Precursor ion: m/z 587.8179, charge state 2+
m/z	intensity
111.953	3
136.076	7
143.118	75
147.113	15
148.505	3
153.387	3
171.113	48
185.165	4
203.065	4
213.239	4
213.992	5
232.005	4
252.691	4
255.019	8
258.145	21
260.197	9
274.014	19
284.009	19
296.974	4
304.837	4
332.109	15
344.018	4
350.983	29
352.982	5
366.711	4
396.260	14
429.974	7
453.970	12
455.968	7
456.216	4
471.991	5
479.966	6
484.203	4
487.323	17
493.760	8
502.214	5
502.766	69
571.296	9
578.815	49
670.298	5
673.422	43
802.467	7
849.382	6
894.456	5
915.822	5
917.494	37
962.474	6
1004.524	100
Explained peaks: 143.118 a2 | 147.113 y1 | 171.113 b2 | 203.065 int. SN(deam) | 258.145 b3 | 260.197 y2 | 332.109 int. SN(deam)E | 484.203 b5-H2O | 487.323 y4 | 493.760 y9-H2O 2+ | 502.214 b5 | 502.766 y9 2+ | 578.815 precursor-H2O 2+ | 670.298 b7-H2O | 673.422 y6 | 802.467 y7 | 917.494 y8 | 1004.524 y9
Best candidate: GLSN(deam)ESVNLLK (prob. 99%)
Modified residues: deamidation on N4
Formula: C50H87N13O19
Mass error: -2.4 ppm
Share of listed intensity explained: 71%
Cleavages seen: 7 of 10
Taxon: Homo sapiens
Precursor neutral mass: 1173.621 Da

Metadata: Sample from Homo sapiens. The protease used was trypsin. Fragmentation by HCD.